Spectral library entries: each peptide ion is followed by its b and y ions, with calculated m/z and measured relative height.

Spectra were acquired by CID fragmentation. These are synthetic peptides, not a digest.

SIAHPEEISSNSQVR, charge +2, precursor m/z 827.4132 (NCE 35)
(272.160 1) [b3]
(274.187 1) [y2]
(389.196 1) [y7++]
(402.246 1) [y3]
(409.219 14) [b4]
(439.224 1) [b8++]
(489.278 1) [y4]
(506.272 1) [b5]
(526.256 1) [b10++]
(574.781 1) [y10++]
(583.278 1) [b11++]
(603.321 1) [y5]
(623.307 6) [y11++]
(626.794 1) [b12++]
(635.315 2) [b6]
(690.353 3) [y6]
(691.837 12) [y12++]
(727.355 9) [y13++]
(740.357 1) [b14++]
(764.357 4) [b7]
(777.385 11) [y7]
(783.897 1) [y14++]
(877.441 5) [b8]
(890.469 6) [y8]
(964.473 1) [b9]
(1019.512 7) [y9]
(1051.505 1) [b10]
(1148.554 6) [y10]
(1165.548 1) [b11]
(1245.607 100) [y11]
(1252.580 1) [b12]
(1380.639 1) [b13]
(1382.666 2) [y12]
(1453.703 1) [y13]
(1479.707 2) [b14]

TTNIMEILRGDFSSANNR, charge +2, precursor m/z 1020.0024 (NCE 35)
(289.162 1) [y2]
(317.146 1) [b3]
(403.205 2) [y3]
(430.230 2) [b4]
(474.242 3) [y4]
(484.215 1) [y9++]
(536.795 1) [b9++]
(561.270 6) [b5]
(561.274 6) [y5]
(562.266 2) [y10++]
(565.305 1) [b10++]
(618.808 1) [y11++]
(648.306 6) [y6]
(675.350 20) [y12++]
(690.313 3) [b6]
(696.353 6) [b12++]
(739.869 2) [b13++]
(739.871 2) [y13++]
(783.385 1) [b14++]
(795.374 100) [y7]
(803.397 3) [b7]
(805.391 6) [y14++]
(861.933 6) [y15++]
(910.401 12) [y8]
(916.481 3) [b8]
(918.955 6) [y16++]
(967.423 31) [y9]
(969.479 7) [y17++]
(1072.582 15) [b9]
(1123.524 1) [y10]
(1129.603 3) [b10]
(1236.608 1) [y11]
(1244.630 93) [b11]
(1349.692 1) [y12]
(1391.699 5) [b12]
(1478.731 4) [b13]
(1478.735 4) [y13]
(1565.763 2) [b14]
(1609.775 1) [y14]
(1636.800 3) [b15]
(1750.843 4) [b16]
(1836.902 1) [y16]
(1864.886 4) [b17]
(1937.950 1) [y17]

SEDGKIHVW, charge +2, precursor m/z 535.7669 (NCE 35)
(205.097 55) [y1]
(217.082 45) [b2]
(259.116 1) [b5++]
(304.166 51) [y2]
(332.109 21) [b3]
(341.705 2) [y5++]
(370.216 23) [y6++]
(384.188 38) [b7++]
(389.130 7) [b4]
(427.730 75) [y7++]
(433.722 87) [b8++]
(441.224 24) [y3]
(492.251 16) [y8++]
(517.225 43) [b5]
(554.309 20) [y4]
(630.309 16) [b6]
(682.404 7) [y5]
(739.425 46) [y6]
(767.368 100) [b7]
(854.452 75) [y7]
(866.437 84) [b8]
(983.495 1) [y8]

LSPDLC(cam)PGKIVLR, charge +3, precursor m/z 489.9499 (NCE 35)
(144.605 1) [y2++]
(175.119 1) [y1]
(194.139 1) [y3++]
(201.123 100) [b2]
(288.203 3) [y2]
(298.176 1) [b3]
(314.729 1) [y5++]
(343.240 1) [y6++]
(387.271 3) [y3]
(391.766 7) [y7++]
(413.203 3) [b4]
(471.781 12) [y8++]
(484.747 1) [b9++]
(500.355 4) [y4]
(526.287 2) [b5]
(528.323 28) [y9++]
(541.289 2) [b10++]
(585.837 15) [y10++]
(590.823 1) [b11++]
(628.450 1) [y5]
(647.365 1) [b12++]
(677.879 33) [y12++]
(685.472 3) [y6]
(686.318 3) [b6]
(782.525 1) [y7]
(783.371 1) [b7]
(840.392 1) [b8]
(942.555 1) [y8]
(968.487 1) [b9]
(1055.639 1) [y9]

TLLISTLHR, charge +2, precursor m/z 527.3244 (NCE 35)
(175.119 6) [y1]
(215.139 39) [b2]
(263.658 1) [y4++]
(307.174 3) [y5++]
(312.178 12) [y2]
(328.223 47) [b3]
(363.716 5) [y6++]
(420.259 90) [y7++]
(425.262 10) [y3]
(440.269 1) [b8++]
(441.307 12) [b4]
(476.801 7) [y8++]
(613.342 100) [y5]
(629.387 2) [b6]
(726.426 70) [y6]
(742.471 2) [b7]
(839.510 51) [y7]
(879.530 10) [b8]
(952.594 1) [y8]

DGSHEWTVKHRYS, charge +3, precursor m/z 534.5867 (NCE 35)
(173.056 3) [b2]
(199.077 2) [b4++]
(213.111 2) [y3++]
(260.088 3) [b3]
(269.113 3) [y2]
(281.640 33) [y4++]
(345.688 16) [y5++]
(356.638 2) [b6++]
(395.222 12) [y6++]
(397.147 7) [b4]
(407.162 7) [b7++]
(425.214 21) [y3]
(445.746 9) [y7++]
(520.743 13) [b9++]
(526.189 53) [b5]
(538.785 6) [y8++]
(562.273 100) [y4]
(589.273 3) [b10++]
(603.307 52) [y9++]
(667.323 7) [b11++]
(671.836 32) [y10++]
(690.368 39) [y5]
(712.269 9) [b6]
(715.352 19) [y11++]
(743.863 6) [y12++]
(748.855 13) [b12++]
(789.437 7) [y6]
(813.316 10) [b7]
(890.484 2) [y7]
(912.385 13) [b8]
(1040.480 3) [b9]
(1076.564 2) [y8]
(1177.538 1) [b10]
(1205.606 1) [y9]

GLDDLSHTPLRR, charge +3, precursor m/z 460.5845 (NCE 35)
(166.114 1) [y2++]
(171.113 5) [b2]
(175.119 1) [y1]
(271.182 1) [y4++]
(286.140 2) [b3]
(321.706 1) [y5++]
(331.220 1) [y2]
(390.235 2) [y6++]
(401.167 1) [b4]
(420.198 1) [b8++]
(433.751 10) [y7++]
(468.725 1) [b9++]
(490.293 13) [y8++]
(514.251 1) [b5]
(525.267 1) [b10++]
(541.357 1) [y4]
(547.807 18) [y9++]
(601.283 1) [b6]
(603.317 1) [b11++]
(605.320 100) [y10++]
(642.405 1) [y5]
(661.862 1) [y11++]
(738.342 1) [b7]
(779.464 1) [y6]
(839.389 1) [b8]
(866.495 1) [y7]

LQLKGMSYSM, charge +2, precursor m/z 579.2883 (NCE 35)
(237.090 37) [y2]
(242.150 45) [b2]
(336.199 1) [b6++]
(355.234 18) [b3]
(379.715 1) [b7++]
(400.154 8) [y3]
(402.175 1) [y7++]
(461.247 5) [b8++]
(483.329 7) [b4]
(487.186 19) [y4]
(504.763 36) [b9++]
(522.746 13) [y9++]
(540.350 2) [b5]
(618.226 1) [y5]
(671.391 37) [b6]
(675.248 11) [y6]
(758.423 17) [b7]
(803.343 30) [y7]
(916.427 100) [y8]
(921.486 60) [b8]
(1008.518 34) [b9]
(1044.485 2) [y9]